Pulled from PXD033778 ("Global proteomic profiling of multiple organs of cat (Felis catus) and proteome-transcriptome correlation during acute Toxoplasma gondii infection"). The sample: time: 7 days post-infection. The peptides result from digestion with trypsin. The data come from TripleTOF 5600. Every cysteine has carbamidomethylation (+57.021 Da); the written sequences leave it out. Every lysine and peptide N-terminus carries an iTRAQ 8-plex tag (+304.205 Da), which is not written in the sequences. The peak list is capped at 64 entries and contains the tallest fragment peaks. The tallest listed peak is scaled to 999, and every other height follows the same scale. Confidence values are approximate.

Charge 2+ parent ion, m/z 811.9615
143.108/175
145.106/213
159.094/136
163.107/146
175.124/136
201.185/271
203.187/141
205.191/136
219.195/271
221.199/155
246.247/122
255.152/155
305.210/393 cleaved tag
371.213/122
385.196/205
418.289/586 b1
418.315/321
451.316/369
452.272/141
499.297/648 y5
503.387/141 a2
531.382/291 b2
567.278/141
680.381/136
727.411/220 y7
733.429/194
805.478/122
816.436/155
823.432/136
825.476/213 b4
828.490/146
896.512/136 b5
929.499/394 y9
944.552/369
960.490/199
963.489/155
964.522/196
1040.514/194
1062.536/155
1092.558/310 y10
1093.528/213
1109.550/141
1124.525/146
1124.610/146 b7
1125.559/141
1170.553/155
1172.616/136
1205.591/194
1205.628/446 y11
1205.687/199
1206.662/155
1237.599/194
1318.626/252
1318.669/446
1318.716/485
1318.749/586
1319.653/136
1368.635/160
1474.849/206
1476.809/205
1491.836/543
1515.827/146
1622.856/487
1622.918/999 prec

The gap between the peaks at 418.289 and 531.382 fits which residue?
The observed gap, 113.093, agrees with the residue mass of leucine or isoleucine (L/I), 113.084.

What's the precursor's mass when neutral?
That works out to 1621.908 Da: (m/z − 1.00728) × 2.

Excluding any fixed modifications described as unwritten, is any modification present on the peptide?
No modifications to list.

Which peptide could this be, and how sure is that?
LLYMAIDGVAPR
Reliability: 0.99
Competing matches: n/a

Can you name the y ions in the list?
y5, y7, y9, y10 and y11.

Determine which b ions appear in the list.
b1, b2, b4, b5 and b7.